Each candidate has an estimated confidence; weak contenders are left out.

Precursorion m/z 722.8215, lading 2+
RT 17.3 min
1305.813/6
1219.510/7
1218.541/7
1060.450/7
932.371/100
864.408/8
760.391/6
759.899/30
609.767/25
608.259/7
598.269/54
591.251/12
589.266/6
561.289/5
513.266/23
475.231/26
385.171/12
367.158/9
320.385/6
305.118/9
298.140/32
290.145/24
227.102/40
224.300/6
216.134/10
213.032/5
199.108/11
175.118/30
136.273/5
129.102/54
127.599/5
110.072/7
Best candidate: PEASKPEDWDDR
Estimated probability: 99%
Other possibilities: none close
Mods: none; Calculated mass: 1443.6266 Da; Precursor error: +1.3 ppm; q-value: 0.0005; Protein match: Calreticulin (PSYICH_LOCUS3617, A0A9P0CJQ3); Specificity: one end was not made by the enzyme
Annotation:
175.118	y1
199.108	a2
216.134	internal-SK
227.102	b2
290.145	y2
298.140	b3
367.158	b4-H2O
385.171	b4
513.266	b5
591.251	y4
609.767	y10++
932.371	y7
1218.541	y10

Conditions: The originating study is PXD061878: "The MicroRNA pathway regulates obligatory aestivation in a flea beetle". The sample analysed here came from Psylliodes chrysocephalus. The sample: material: whole body, adult females (pool of 4). Protein digestion was performed with trypsin. MS/MS on Q Exactive, fragmentation by HCD.